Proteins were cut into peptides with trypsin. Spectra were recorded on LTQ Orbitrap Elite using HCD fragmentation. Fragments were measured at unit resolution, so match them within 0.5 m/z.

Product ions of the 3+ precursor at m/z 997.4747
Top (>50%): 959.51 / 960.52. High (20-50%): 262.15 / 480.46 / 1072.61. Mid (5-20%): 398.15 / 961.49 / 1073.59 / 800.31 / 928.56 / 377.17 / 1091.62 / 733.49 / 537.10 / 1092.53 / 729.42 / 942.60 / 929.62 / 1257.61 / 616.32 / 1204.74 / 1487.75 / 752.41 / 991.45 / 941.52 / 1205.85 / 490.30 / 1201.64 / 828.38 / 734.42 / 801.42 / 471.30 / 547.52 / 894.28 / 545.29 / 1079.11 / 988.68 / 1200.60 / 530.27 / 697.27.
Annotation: y2 262.15, y3 377.17, b4 398.15, y8-H2O(2+) 471.30, y8(2+) 480.46, y4 490.30, y9(2+) 537.10, b5 545.29, b6 616.32, b7 729.42, y6 733.49, y6 M+1 734.42, b14(2+) 752.41, y16(2+) 894.28, b9 928.56, b9 M+1 929.62, y8-H2O or y17-H2O(2+) 941.52, y8 959.51, y8 M+1 960.52, p-H2O(3+) 991.45, y9 1072.61, b10 1091.62, b10 M+1 1092.53, y10 1200.60, b11 1204.74, y11 1257.61, y13 1487.75
Top hit: SPNVFALAQYIGNQDDGQLPENEIDSR [0.99]
Molecular formula: C128H196N36O47
Precursor mass error: -1.0 ppm
Matched intensity: 79%
Bond coverage: 16 of 26